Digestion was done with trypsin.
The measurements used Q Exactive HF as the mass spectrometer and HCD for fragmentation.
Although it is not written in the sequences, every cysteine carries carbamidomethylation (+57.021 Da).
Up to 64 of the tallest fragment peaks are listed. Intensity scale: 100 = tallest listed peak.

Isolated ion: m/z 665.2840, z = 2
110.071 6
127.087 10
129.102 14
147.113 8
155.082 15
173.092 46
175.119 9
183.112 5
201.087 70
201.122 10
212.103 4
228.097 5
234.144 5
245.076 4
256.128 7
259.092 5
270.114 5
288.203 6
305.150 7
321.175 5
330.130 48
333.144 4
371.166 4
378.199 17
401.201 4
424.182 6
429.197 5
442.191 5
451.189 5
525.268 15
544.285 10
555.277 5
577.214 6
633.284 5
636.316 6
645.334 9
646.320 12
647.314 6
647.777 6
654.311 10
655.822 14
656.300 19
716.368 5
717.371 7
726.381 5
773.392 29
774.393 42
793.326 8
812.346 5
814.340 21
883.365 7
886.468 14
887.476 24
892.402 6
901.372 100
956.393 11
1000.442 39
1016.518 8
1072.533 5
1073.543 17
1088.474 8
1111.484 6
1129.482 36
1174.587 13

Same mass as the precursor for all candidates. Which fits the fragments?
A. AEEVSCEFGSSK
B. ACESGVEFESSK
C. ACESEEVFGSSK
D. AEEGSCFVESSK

The peptide is AEEVSCEFGSSK (A).

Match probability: 0.99
Fragment assignments: 147.113 = y1, 234.144 = y2, 321.175 = y3, 378.199 = y4, 525.268 = y5, 654.311 = y6, 814.340 = y7, 901.372 = y8, 451.189 = y8 2+, 1000.442 = y9, 1129.482 = y10, 201.087 = b2, 330.130 = b3, 429.197 = b4, 129.102 = y1-H2O, 883.365 = y8-H2O, 173.092 = a2, 401.201 = a4, 259.092 = internal EE